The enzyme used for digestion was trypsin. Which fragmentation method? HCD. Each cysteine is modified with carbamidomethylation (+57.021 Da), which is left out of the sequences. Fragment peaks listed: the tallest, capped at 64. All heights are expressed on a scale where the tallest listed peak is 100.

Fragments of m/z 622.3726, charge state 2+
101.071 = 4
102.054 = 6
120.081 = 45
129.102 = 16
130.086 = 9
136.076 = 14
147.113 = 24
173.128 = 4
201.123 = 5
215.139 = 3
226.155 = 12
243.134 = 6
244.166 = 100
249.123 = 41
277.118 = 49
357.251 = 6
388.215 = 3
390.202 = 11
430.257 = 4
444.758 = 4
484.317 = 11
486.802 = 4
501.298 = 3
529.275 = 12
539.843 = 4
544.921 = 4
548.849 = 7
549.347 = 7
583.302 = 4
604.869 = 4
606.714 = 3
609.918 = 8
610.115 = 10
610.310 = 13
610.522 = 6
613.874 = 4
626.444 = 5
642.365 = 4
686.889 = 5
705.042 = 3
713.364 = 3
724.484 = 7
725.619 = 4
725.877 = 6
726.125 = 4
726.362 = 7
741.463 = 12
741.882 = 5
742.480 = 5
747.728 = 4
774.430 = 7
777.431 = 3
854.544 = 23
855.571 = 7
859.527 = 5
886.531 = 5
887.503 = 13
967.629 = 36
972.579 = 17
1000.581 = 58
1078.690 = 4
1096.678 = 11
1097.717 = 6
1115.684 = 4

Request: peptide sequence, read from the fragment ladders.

The precursor ion (m/z 622.3726, charge 2+) has a neutral mass of 1242.731 Da.

From the C-terminus, the y series, with water plus one proton (19.018) as its origin:
y1 147.113: +128.095 = K
y2 244.166: +97.053 = P
y3 357.251: +113.085 = L/I
y? 741.463: +384.212 = a stretch of undetermined residues
y? 854.544: +113.081 = L/I
y? 967.629: +113.085 = L/I
y? 1096.678: +129.049 = E
Delta mass, final y ion to intact peptide (MH+): 147.06 = F

In the b series, reading runs from the N-terminus and begins at a proton (1.007):
b2 277.118: +276.111 = a gap consistent with E + F
b3 390.202: +113.084 = L/I
b? 887.503: +497.301 = a stretch of undetermined residues
b? 1000.581: +113.078 = L/I
From: last b ion; to: whole peptide (MH+ - H2O); difference: 225.15 = a gap consistent with K + P

Sequence with mass gaps: FELL{384.212}LPK. Each L may be isoleucine.

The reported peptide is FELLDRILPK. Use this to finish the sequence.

384.212 Da is DRI, whose residues add up to 384.212.
The peptide's calculated mass is 1242.734 Da.

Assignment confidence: 99%
Assignments:
102.054 → imm(E)
120.081 → imm(F)
129.102 → y1-H2O
130.086 → y1-NH3
147.113 → y1
215.139 → EL-CO internal
226.155 → y2-H2O
243.134 → EL internal
244.166 → y2
249.123 → a2
277.118 → b2
357.251 → y3
390.202 → b3
484.317 → y8++
741.463 → y6
854.544 → y7
887.503 → b7
967.629 → y8
1000.581 → b8
1096.678 → y9